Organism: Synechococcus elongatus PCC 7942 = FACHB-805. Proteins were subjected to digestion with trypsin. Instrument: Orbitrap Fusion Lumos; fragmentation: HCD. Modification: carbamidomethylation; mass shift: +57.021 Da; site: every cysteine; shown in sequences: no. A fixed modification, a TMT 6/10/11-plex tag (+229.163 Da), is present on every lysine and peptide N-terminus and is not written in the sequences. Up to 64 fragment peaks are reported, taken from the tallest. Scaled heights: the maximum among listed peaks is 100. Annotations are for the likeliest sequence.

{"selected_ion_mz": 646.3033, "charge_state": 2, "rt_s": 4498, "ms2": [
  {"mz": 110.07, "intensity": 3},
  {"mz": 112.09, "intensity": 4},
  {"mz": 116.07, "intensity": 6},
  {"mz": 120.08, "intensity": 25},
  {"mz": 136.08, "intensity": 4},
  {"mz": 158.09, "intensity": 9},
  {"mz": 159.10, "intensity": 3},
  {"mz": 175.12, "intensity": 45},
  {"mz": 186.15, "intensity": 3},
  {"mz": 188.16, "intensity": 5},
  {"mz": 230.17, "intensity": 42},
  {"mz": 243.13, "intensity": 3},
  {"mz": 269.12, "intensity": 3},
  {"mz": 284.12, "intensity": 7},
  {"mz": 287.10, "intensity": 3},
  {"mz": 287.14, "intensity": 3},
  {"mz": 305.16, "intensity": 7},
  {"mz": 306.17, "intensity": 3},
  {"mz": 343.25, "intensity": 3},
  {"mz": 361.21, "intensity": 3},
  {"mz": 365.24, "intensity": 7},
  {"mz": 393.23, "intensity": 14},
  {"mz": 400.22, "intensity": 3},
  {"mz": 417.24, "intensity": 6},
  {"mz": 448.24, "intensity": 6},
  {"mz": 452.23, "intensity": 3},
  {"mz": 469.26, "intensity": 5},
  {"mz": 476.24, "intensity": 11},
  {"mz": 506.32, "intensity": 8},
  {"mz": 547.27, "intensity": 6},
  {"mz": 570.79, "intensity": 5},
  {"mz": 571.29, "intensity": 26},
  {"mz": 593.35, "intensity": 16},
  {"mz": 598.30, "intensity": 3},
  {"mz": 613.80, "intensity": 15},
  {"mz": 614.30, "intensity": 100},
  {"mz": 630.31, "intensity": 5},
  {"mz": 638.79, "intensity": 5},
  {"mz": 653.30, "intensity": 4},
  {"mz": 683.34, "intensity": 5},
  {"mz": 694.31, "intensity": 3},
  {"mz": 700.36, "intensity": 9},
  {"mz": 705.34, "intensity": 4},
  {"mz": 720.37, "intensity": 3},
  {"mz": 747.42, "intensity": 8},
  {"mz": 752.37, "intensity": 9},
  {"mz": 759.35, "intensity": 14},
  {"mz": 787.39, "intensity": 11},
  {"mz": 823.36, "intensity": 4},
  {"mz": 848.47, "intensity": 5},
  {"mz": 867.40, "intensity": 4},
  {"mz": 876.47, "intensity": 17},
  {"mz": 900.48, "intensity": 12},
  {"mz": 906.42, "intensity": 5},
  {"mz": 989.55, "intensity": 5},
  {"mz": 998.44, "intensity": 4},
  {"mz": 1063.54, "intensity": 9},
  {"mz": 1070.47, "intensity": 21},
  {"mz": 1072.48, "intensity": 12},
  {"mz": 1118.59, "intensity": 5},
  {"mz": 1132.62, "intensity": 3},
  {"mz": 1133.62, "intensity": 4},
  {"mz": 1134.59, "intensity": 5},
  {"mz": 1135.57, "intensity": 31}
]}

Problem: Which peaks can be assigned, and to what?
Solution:
| m/z | ion |
|---|---|
| 175.12 | y1+ +R |
| 469.26 | y3+ +FF |
| 598.30 | y4+ +E |
| 361.21 | b1+ +M |
| 476.24 | b2+ +D |
| 547.27 | b3+ +A |
| 694.31 | b4+ +M(ox) |
| 823.36 | b5+ +E |
| 158.09 | y1-NH3+ |
| 305.16 | y2-NH3+ |
| 452.23 | y3-NH3+ |
| 752.37 | y6-CH4SO+ |
| 867.40 | y7-CH4SO+ |
| 630.31 | b4-CH4SO+ |
| 759.35 | b5-CH4SO+ |
| 906.42 | b6-CH4SO+ |
| 448.24 | a2+ |
| 614.30 | precursor-CH4SO++ |
| 112.09 | immonium R-NH3 |
| 120.08 | immonium F |
| 230.17 | intact tag |
| 306.17 | y2-NH3+ M+1 |

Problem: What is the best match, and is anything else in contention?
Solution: MDAM(ox)EFFR
P(correct): 99%

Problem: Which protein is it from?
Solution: Chromophore lyase CpcS/CpeS (cpcS, Q31LK8), residues 1 to 8 (shared; other genes: 1).

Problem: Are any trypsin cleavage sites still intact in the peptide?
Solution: No missed cleavages.

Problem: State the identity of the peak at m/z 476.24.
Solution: The ion b2+ accounts for m/z 476.24: the first 2 residues (MD), charge 1+.

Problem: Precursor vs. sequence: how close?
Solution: Theoretical m/z 646.3043; mass error -1.5 ppm.